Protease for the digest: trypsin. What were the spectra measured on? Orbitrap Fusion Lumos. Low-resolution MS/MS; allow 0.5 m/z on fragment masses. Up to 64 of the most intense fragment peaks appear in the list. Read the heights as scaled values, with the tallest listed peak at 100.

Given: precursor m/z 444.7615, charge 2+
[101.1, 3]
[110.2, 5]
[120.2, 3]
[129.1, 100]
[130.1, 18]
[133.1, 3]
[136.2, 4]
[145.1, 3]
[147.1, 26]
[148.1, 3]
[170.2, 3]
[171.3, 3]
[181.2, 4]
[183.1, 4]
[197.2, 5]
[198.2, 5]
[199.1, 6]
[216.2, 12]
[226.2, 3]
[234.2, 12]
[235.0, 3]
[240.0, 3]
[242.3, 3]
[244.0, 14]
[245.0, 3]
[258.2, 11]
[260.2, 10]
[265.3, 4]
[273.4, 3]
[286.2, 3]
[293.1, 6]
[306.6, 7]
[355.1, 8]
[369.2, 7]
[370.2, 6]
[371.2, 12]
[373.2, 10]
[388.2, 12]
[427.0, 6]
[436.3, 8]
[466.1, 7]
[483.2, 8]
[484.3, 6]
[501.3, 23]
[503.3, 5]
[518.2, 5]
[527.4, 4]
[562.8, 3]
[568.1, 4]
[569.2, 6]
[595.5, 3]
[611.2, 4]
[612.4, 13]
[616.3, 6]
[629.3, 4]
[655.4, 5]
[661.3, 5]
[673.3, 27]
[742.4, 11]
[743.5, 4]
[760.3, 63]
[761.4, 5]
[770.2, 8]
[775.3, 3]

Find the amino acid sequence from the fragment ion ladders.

The precursor ion (m/z 444.7615, charge 2+) has a neutral mass of 887.508 Da.

Starting from water plus a proton (19.018), the y series reads from the C-terminus:
y1 147.1: +128.1 = K/Q
y2 260.2: +113.1 = L/I
y3 388.2: +128.0 = K/Q
y4 503.3: +115.1 = D
y5 616.3: +113.0 = L/I
y6 673.3: +57.0 = G
y7 760.3: +87.0 = S
From the final y ion to the whole peptide (MH+): 128.2 = K/Q

b series (read from the N-terminus; start 1.007, a proton):
b2 216.2: +215.2 = a gap that could be K/Q + S, or N + T
b 501.3: +285.1 = a gap that could be E + R, or V + W
b 629.3: +128.0 = K/Q
b 742.4: +113.1 = L/I
MH+ minus water minus the last b ion: 128.1 = K/Q

Peptide: KSGLDQIK | calculated mass: 887.508 Da. The mass differences alone cannot distinguish L from I or K from Q.

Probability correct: 99%
Explained peaks:
mz,ion
101.1,a1
129.1,y1-H2O
147.1,y1
198.2,b2-H2O
199.1,b2-NH3
216.2,b2
260.2,y2
369.2,b4-NH3
371.2,y3-NH3
388.2,y3
483.2,b5-H2O
501.3,b5
503.3,y4
612.4,b6-NH3
616.3,y5
629.3,b6
655.4,y6-H2O
673.3,y6
742.4,b7
760.3,y7
761.4,y7 M+1